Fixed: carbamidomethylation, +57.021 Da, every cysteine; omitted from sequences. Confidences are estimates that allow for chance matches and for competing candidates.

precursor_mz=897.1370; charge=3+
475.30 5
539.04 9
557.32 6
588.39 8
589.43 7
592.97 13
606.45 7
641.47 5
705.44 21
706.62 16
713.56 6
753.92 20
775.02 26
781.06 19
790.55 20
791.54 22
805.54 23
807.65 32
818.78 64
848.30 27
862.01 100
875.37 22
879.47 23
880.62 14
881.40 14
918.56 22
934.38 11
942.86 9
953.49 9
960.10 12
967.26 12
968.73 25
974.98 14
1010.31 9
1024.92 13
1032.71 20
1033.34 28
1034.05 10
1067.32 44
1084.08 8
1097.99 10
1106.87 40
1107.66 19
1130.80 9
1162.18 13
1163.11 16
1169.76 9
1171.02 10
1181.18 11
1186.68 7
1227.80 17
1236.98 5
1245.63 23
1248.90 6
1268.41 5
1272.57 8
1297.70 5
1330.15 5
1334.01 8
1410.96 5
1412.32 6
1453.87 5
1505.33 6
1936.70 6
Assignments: none made
Sequences that fit: unassigned
Observed mass: 2688.389 Da

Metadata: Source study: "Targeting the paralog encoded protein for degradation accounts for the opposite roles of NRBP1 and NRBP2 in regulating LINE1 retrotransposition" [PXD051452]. The sample is from Homo sapiens. Sample conditions: strain: MCF-7; material: cells; extract: immunoprecipitate, in-gel trypsin digest. Enzyme: trypsin. Fragments were measured at unit resolution, so match them within 0.5 m/z.